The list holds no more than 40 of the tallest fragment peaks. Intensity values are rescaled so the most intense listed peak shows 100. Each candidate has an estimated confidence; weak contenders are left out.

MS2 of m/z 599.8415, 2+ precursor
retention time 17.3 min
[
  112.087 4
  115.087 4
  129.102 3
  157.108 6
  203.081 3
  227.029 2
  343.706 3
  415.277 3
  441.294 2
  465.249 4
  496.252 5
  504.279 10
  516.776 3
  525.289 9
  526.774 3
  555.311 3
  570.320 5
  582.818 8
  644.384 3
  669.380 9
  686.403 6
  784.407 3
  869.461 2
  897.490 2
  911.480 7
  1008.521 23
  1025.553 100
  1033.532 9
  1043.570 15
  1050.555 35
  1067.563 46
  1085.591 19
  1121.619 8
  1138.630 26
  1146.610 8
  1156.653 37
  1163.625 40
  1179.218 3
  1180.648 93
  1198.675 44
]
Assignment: RQIDRQNRL (firm)
Chemical formula: C48H87N21O15
Calculated mass: 1197.6691 Da
Precursor mass error: -0.5 ppm
Explained intensity: 37%
Cleavages seen: 3 of 8
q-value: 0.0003
Protein's organism: Homo sapiens
Neutral mass: 1197.668 Da
Order not fixed by the main ion series: R1-D4, Q6-N7, R8-L9
What each peak is: 112.09 -> imm. R-NH3, 343.71 -> y5++, 496.25 -> b4-NH3, 525.29 -> b8-H2O++, 555.31 -> int(RQNR), 669.38 -> b5, 686.40 -> y5, 784.41 -> y6-NH3, 897.49 -> y7-NH3, 911.48 -> b7, 1025.55 -> y8-NH3, 1050.56 -> b8-NH3, 1198.68 -> precursor

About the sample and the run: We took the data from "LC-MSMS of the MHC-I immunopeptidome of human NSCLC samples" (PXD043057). The biological source of the sample is Homo sapiens. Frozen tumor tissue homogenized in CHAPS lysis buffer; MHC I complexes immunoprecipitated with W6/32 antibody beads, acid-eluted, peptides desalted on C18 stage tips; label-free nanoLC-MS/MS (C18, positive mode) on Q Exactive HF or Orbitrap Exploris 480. Sample details: material: lung tumor tissue; clinical group: non-small cell lung carcinoma; extract: MHC class I immunoprecipitation (W6/32), eluted peptides. Was there a digestion step? No, the peptides were measured without protease treatment.